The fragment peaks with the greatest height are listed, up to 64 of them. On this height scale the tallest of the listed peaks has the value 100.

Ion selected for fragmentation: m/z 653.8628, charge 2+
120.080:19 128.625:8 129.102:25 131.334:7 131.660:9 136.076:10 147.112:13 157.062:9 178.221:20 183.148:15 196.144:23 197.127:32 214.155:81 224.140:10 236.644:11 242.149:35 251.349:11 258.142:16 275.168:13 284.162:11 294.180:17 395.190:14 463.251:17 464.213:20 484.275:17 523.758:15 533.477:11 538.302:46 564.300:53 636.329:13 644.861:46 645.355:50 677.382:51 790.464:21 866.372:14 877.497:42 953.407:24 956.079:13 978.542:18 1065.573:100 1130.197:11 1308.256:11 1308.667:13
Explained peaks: y1 +K = 147.112 | y2 +Q = 275.168 | y4 +ST = 463.251 | y5 +T = 564.300 | y6 +I = 677.382 | y7 +I = 790.464 | y8 +S = 877.497 | y9 +T = 978.542 | y10 +S = 1065.573 | b2 +QI = 242.149 | y1-H2O = 129.102 | y2-NH3 = 258.142 | b2-H2O = 224.140 | a2 = 214.155 | precursor-H2O++ = 644.861 | precursor-NH3++ = 645.355
Ranking: {"QISTSIITSTQK": "99%"}
Mods: none; Monoisotopic mass: 1305.7140 Da; Precursor error: -2.3 ppm; Cleavages seen: 9 of 11; Protein's organism: Homo sapiens; Order taken from the database: Q1-I2, S9-T10

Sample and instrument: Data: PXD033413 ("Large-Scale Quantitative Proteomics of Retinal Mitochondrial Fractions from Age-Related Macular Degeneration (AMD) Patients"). Organism(s): Homo sapiens. Sample conditions: material: retinal pigment epithelium, organelle-enriched fraction; clinical group: early AMD (Minnesota Grading System stage 2). Digestion enzyme: trypsin. MS instrument: Orbitrap Fusion Lumos.